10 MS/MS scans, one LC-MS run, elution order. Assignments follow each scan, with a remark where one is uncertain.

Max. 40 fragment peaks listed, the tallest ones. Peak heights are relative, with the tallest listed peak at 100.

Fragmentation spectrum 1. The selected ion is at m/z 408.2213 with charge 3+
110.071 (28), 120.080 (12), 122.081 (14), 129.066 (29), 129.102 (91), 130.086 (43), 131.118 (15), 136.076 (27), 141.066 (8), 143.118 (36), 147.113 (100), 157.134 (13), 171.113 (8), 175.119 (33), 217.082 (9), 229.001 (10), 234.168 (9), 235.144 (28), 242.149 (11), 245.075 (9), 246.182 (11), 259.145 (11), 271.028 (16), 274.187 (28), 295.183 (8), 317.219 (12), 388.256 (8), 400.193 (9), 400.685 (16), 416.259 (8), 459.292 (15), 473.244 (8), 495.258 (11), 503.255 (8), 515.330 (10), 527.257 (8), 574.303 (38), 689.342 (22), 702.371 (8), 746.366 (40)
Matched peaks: no assignments
Sequences that fit: unidentified

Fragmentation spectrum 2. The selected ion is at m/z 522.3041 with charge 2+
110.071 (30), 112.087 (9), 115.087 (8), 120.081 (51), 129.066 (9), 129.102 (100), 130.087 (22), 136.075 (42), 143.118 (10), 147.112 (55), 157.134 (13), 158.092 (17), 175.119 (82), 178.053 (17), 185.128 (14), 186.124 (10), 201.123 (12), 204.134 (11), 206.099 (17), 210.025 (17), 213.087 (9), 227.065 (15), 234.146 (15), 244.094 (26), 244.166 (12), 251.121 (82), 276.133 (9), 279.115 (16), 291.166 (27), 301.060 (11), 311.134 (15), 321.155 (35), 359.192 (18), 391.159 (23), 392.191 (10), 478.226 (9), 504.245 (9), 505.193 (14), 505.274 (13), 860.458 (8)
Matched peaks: no assignments
Sequences that fit: no confident match

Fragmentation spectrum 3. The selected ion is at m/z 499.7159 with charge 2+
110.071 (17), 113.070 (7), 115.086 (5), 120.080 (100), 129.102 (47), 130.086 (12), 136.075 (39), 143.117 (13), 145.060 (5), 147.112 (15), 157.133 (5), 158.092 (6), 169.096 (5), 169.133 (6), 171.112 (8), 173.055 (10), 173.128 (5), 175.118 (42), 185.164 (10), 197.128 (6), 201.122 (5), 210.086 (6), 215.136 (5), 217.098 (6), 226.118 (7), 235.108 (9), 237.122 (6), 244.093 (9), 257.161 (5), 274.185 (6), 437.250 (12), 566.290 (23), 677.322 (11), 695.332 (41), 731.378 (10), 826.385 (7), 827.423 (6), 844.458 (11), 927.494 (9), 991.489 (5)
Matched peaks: y1 (175.118), y5 (695.332), immonium Y (136.075), y4 (566.290), y5-H2O (677.322), b2 (173.055), y6 (826.385), y1-NH3 (158.092), a2 (145.060)
Sequences that fit:
1. DGMEDYIR (80%)
2. other (20%)

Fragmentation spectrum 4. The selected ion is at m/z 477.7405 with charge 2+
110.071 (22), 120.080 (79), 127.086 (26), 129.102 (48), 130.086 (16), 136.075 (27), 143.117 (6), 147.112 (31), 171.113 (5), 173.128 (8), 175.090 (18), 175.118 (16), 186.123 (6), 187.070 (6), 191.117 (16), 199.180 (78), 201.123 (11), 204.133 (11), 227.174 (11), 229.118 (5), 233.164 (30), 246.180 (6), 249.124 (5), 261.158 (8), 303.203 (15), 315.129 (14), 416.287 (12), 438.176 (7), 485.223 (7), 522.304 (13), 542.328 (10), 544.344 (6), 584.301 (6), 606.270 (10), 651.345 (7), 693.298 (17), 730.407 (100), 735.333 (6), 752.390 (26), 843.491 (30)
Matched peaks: no assignments
Sequences that fit: no reliable match

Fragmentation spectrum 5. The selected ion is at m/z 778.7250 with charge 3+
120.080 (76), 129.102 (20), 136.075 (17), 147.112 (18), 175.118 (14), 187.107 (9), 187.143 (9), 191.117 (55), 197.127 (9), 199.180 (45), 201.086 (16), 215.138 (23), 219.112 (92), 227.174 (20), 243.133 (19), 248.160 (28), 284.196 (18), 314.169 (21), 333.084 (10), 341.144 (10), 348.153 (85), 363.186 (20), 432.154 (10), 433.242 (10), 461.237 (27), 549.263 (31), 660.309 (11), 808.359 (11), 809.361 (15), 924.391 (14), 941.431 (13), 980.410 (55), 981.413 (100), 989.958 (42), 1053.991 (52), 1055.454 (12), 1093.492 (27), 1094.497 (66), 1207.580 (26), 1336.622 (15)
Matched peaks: no assignments
Sequences that fit: not identified
Some peaks fit a peptide that may have been co-isolated: FAELLGDC(cam)VWDTK (2+), giving y1 (147.112), b2 (219.112), y2 (248.160), b3 (348.153), y3 (363.186), b4 (461.237), y4 (549.263), y8 (980.410), y9 (1093.492)

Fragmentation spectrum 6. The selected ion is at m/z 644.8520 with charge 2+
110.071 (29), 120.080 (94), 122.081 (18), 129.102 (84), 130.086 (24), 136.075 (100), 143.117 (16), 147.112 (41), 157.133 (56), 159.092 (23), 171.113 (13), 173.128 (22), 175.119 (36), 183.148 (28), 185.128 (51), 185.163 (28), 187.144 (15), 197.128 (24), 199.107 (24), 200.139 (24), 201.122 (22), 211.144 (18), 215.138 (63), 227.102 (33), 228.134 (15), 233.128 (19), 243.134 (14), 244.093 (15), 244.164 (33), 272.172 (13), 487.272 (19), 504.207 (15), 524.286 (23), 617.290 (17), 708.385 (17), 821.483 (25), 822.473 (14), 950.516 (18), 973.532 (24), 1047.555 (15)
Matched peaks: no assignments
Sequences that fit: no peptide assigned

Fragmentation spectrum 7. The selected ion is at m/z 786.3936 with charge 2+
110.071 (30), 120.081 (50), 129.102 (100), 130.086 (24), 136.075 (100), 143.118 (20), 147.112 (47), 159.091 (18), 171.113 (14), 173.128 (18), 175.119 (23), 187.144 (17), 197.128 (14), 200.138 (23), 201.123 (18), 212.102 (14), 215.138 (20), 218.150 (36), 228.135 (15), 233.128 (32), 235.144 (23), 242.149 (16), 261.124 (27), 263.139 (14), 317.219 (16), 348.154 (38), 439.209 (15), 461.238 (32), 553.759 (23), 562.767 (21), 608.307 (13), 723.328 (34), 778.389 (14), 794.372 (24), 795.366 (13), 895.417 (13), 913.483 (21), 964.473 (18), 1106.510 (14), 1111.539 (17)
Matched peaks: no assignments
Sequences that fit: unknown

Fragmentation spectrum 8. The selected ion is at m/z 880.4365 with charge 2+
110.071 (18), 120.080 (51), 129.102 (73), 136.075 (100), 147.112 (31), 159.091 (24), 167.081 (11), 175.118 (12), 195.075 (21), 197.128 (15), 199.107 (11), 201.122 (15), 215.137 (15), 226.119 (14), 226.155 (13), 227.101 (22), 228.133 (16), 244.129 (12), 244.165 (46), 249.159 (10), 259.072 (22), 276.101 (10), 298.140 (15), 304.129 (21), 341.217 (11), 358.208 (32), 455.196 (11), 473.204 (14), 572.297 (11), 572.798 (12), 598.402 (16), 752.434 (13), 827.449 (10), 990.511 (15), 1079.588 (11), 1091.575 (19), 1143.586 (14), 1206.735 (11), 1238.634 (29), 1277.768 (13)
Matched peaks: no assignments
Sequences that fit: unknown

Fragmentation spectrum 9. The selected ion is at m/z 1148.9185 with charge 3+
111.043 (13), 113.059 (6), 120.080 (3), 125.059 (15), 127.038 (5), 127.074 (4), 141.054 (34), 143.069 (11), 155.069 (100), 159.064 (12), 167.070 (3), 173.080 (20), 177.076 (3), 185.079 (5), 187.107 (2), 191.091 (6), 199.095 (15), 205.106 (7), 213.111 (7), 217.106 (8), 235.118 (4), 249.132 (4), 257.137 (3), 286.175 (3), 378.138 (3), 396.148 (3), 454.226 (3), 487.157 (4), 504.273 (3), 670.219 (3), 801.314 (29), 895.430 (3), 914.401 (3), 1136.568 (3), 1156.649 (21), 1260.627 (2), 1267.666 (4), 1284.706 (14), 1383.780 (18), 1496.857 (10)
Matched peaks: no assignments
Sequences that fit: none found

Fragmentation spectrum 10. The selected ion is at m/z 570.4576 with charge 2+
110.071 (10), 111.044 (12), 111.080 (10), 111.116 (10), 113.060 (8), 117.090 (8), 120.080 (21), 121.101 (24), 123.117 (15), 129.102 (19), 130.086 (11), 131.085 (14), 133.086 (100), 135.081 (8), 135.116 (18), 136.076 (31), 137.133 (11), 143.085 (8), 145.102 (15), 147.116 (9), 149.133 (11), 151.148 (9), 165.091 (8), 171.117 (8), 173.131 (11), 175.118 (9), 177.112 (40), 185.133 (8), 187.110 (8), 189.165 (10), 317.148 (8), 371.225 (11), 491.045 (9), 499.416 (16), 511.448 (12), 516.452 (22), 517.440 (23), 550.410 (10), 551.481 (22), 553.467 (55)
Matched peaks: no assignments
Sequences that fit: unassigned

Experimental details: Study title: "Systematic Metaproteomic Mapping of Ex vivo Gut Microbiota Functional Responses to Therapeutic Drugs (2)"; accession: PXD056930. Sample conditions: organism: human gut metagenome; material: feces (ex vivo cultured gut microbiota). The digestion used trypsin. Spectra were acquired by HCD fragmentation; the instrument was Orbitrap Exploris 480.